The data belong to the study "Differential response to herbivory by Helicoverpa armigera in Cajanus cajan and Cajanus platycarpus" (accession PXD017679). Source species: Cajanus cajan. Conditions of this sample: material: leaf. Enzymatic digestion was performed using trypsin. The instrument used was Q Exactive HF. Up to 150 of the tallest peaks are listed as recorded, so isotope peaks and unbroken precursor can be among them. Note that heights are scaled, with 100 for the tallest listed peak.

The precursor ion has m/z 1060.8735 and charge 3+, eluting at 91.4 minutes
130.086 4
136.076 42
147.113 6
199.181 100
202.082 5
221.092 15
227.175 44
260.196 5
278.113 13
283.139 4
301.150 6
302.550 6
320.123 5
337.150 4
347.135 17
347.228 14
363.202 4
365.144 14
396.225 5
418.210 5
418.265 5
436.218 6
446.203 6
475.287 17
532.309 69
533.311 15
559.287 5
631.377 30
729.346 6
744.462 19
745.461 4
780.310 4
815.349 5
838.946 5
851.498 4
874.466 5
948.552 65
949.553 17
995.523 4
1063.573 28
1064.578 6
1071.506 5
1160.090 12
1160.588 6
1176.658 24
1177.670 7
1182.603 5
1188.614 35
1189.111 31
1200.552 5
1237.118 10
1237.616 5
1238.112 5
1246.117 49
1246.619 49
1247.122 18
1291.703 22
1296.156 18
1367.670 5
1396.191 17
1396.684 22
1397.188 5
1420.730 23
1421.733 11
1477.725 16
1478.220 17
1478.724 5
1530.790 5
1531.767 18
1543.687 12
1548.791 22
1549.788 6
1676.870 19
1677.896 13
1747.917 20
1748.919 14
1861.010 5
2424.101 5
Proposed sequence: IIYGGSVN(deam)GGNSAELAKQEDIDGFLVGGASLK
Est. probability: 98%
Close rivals: nothing close
PTMs: deamidation on N8
Error: +0.0 ppm
Species: Cajanus cajan
Measured neutral mass: 3179.599 Da
Residues whose order the peaks leave open: G5-V7, G10-A13, E19-D20, G23-F24
Assignments: 199.181 a2, 532.309 y6, 948.552 y10, 1246.117 y25²⁺, 1246.619 y25²⁺ 13C, 227.175 b2, 136.076 Imm-Y, 1188.614 y24²⁺, 1189.111 y24²⁺ 13C, 631.377 y7, 1063.573 y11, 1176.658 y12, 1420.730 y14, 1396.684 y29²⁺ 13C, 1548.791 y15, 1747.917 y17, 1676.870 y16, 744.462 y8, 1531.767 y15-NH3, 1247.122 y25²⁺ 13C2, 1396.191 y29²⁺, 1478.220 y30²⁺ 13C, 949.553 y10 13C, 475.287 y5, 1477.725 y30²⁺, 221.092 internal-YG, 533.311 y6 13C, 347.228 y3, 365.144 internal-YGGS, 1748.919 y17 13C, 278.113 internal-YGG, 1160.090 y23²⁺, 1421.733 y14 13C, 1237.118 y25-H2O²⁺, 1177.670 y12 13C, 1064.578 y11 13C, 301.150 internal-GGSV, 1160.588 y23²⁺ 13C, 147.113 y1, 1549.788 y15 13C, 1861.010 y18, 1367.670 y28²⁺, 1237.616 y25-H2O²⁺ 13C, 418.265 y4, 1238.112 y25-H2O²⁺ 13C2, 1397.188 y29²⁺ 13C2, 838.946 y16²⁺, 260.196 y2, 1478.724 y30²⁺ 13C2, 320.123 internal-DGF, 1530.790 y15-H2O, 202.082 internal-NS, 874.466 y17²⁺, 995.523 y19²⁺, 745.461 y8 13C, 130.086 y1-NH3